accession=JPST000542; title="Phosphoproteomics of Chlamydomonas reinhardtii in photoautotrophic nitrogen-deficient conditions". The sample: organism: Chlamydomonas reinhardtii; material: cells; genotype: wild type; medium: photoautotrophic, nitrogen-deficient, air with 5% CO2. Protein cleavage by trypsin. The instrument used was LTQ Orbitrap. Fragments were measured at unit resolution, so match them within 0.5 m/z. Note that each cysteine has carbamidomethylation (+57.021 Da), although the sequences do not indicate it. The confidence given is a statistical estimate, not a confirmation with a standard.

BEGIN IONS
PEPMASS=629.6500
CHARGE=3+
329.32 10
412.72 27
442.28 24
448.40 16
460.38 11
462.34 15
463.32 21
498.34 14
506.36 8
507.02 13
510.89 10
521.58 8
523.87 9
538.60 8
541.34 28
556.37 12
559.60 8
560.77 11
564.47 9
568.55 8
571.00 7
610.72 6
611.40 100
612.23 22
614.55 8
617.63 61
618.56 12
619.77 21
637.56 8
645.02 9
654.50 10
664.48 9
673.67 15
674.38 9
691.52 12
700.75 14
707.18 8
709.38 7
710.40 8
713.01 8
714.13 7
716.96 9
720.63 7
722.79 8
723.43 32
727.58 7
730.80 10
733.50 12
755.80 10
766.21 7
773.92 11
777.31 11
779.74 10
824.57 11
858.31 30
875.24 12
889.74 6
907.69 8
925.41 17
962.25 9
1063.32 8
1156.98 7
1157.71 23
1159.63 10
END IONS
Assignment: S[+79.9663]LPGAGGGVVSTPGEVLPGR
How sure: very strong, 99%
Mods: phosphorylation on S1 | Bonds covered: 8 of 19 | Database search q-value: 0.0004 | Measured neutral mass: 1885.928 Da | Order not shown by the fragments: S1-P3, G4-A5, G6-V9, P13-E15, L17-R20
Ion assignments: y8^2 412.72 | y4 442.28 | y9^2 463.32 | y10^2 507.02 | y5 541.34 | y11^2 556.37 | b15^2 673.67 | y15^2 691.52 | y7-H2O 709.38 | y7-NH3 710.40 | b16^2 723.43 | b17-H3PO4^2 730.80 | y17^2 755.80 | b10-H3PO4 777.31 | b17^2 or b18-H3PO4^2 779.74 | y8 824.57 | b10 875.24 | y9 925.41 | b11 962.25 | b12 1063.32